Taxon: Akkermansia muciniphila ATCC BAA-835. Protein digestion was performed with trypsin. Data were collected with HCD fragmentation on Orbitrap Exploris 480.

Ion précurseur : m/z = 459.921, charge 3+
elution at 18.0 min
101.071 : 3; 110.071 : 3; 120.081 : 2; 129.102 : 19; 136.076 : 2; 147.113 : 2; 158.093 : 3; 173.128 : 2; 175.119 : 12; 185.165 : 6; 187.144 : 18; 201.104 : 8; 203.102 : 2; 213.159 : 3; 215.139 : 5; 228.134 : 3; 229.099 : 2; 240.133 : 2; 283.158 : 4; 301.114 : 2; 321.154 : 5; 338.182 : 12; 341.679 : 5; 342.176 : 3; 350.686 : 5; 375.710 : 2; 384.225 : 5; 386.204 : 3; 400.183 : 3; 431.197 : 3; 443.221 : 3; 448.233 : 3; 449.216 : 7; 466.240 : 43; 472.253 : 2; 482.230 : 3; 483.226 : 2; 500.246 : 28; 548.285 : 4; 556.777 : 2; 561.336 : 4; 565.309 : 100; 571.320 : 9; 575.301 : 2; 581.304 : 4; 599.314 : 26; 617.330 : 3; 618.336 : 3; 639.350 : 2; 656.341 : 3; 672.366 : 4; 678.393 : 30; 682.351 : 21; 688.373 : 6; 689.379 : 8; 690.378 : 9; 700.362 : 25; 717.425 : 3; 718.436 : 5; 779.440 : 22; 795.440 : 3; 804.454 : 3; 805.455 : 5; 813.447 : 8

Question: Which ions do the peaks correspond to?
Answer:
mz,ion
175.119,y1
338.182,y2
466.240,y3
565.309,y4
283.158,y4 2+
678.393,y5
779.440,y6
386.204,b4
443.221,b5
500.246,b6
599.314,b7
700.362,b8
350.686,b8 2+
813.447,b9
158.093,y1-NH3
321.154,y2-NH3
448.233,y3-H2O
449.216,y3-NH3
548.285,y4-NH3
482.230,b6-H2O
581.304,b7-H2O
682.351,b8-H2O
341.679,b8-H2O 2+
795.440,b9-H2O
472.253,a6
571.320,a7
672.366,a8
689.379,p 2+
185.165,int. IV-CO
187.144,int. TI-CO
213.159,int. IV
215.139,int. TI
228.134,int. VQ
301.114,int. ADGG
101.071,Imm-Q
136.076,Imm-Y

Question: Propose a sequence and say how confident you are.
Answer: KAADGGVTIVQYR - 99%

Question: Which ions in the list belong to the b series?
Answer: b4, b5, b6, b7, b8 and b9.

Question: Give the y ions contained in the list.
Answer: y1, y2, y3, y4, y5 and y6.

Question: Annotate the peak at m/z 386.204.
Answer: That peak, m/z 386.204, is b4: the first 4 residues (KAAD), charge 1+.